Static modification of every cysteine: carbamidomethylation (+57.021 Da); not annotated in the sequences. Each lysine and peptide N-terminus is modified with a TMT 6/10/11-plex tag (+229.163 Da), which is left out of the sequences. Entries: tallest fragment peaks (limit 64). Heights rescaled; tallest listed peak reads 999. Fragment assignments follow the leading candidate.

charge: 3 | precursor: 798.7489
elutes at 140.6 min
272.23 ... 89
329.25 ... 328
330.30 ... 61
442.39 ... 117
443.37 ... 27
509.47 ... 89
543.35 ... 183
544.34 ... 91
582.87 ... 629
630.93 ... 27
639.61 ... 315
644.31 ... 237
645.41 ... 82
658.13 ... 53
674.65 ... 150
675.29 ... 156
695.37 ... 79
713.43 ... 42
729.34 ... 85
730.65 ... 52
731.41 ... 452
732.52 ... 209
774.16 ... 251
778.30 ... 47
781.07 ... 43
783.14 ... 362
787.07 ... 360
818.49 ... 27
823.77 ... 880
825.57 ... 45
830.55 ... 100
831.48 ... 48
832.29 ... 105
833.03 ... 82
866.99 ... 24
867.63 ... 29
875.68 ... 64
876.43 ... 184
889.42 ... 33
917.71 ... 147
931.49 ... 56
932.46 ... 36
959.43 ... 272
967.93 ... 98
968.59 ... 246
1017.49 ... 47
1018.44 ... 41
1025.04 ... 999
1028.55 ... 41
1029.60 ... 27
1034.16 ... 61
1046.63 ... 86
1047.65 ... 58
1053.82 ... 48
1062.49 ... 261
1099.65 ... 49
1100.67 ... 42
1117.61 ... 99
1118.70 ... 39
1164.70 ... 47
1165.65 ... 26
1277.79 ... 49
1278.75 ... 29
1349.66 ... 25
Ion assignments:
y2+ +PR: 272.23
y3+ +G: 329.25
y4+ +L: 442.39
y5+ +T: 543.35
y6+ +T: 644.31
y7+ +S: 731.41
y8+ +V: 830.55
y9+ +T: 931.49
y10+ +D: 1046.63
y11+ +A: 1117.61
b5+: 729.34
b6+ +C: 889.42
b7+ +Q: 1017.49
b7++: 509.47
b8+ +F: 1164.70
b8++: 582.87
b9+ +L: 1277.79
b9++: 639.61
b10++ +A: 675.29
b12++ +DT: 783.14
b13++ +V: 832.29
b14++ +S: 876.43
b18++: 1062.49
y7-H2O+: 713.43
y10-H2O+: 1028.55
y11-H2O+: 1099.65
b12-H2O++: 774.16
b13-H2O++: 823.77
b14-H2O++: 866.99
b16-H2O++: 967.93
b15-H2O++ or y17-NH3++: 917.71
y4+ isotope: 443.37
y6+ isotope: 645.41
y8+ isotope: 831.48
y9+ isotope: 932.46
y10-H2O+ isotope: 1029.60
y10+ isotope: 1047.65
y11-H2O+ isotope: 1100.67
y11+ isotope: 1118.70
b8+ isotope: 1165.65
b9+ isotope: 1278.75
Possible identities:
1. SNINACQFLADTVSTTLGPR	0.99
Formula: C99[13C]4H169N28[15N]O34S; Precursor error: +1.5 ppm; Matched intensity: 66%; Backbone bonds with an ion: 14 of 19; Order not fixed by the main ion series: S1-A5, P19-R20

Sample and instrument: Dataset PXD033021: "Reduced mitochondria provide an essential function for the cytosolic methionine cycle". The origin of the sample is Paratrimastix pyriformis. Sample conditions: material: cells; tmt channels: differential centrifugation subcellular fractions (LOPIT). The protein sample was treated with trypsin for digestion. The instrument in this experiment was Orbitrap Fusion; ions were fragmented by CID. The fragment scans are low resolution (about ±0.5 m/z).